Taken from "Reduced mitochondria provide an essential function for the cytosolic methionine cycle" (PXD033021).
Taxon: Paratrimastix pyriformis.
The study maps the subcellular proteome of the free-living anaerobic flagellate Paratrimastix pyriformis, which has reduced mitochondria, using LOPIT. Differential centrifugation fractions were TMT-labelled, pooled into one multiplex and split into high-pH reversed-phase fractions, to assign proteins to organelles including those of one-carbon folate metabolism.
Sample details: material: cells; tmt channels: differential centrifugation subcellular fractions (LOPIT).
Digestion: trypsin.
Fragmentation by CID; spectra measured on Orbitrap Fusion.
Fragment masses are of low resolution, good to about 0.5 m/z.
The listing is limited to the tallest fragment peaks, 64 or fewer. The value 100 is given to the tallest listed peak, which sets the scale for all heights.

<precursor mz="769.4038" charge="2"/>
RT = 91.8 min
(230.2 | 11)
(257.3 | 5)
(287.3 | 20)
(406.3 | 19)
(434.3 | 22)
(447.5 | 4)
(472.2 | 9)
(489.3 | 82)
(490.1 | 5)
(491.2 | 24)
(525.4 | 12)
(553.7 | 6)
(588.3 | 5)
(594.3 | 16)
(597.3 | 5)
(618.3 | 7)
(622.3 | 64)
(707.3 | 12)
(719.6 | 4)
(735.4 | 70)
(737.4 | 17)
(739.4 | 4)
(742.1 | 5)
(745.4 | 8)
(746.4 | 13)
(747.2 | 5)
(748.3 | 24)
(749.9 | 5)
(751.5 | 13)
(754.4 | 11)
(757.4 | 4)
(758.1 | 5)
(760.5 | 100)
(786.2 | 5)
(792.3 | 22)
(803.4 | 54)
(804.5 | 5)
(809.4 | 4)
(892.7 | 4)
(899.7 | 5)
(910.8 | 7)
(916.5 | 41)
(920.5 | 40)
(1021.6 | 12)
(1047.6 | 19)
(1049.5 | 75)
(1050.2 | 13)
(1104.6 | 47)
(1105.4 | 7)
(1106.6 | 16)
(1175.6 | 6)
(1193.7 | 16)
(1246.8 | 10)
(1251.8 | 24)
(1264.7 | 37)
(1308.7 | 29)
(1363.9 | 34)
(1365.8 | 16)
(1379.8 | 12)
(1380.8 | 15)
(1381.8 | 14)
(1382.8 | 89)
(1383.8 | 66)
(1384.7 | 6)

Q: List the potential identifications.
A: [+229.1629]-GFGMLGQEGSAVR
Certainty: 99%

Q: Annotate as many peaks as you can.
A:
257.3 y2-NH3+
287.3 b1+
406.3 a2+
434.3 b2+
472.2 y5-NH3+
489.3 y5+
490.1 y5+ M+1
491.2 b3+
594.3 a4+
618.3 y6+
622.3 b4+
707.3 a5+
735.4 b5+
746.4 y7+
747.2 y7+ M+1
760.5 parent-H2O++
792.3 b6+
803.4 y8+
804.5 y8+ M+1
916.5 y9+
920.5 b7+
1021.6 a8+
1047.6 y10+
1049.5 b8+
1104.6 y11+
1105.4 y11+ M+1
1106.6 b9+
1175.6 b10-H2O+
1193.7 b10+
1251.8 y12+
1264.7 b11+
1363.9 b12+

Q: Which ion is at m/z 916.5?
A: Peak m/z 916.5 -> y9+: the last 9 residues (LGQEGSAVR), charge 1+.

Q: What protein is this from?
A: U4/U6 small nuclear ribonucleoprotein Prp31 (PAPYR_12035, A0ABQ8U6K0), residues 226 to 238.

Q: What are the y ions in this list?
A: y5, y6, y7, y8, y9, y10, y11 and y12.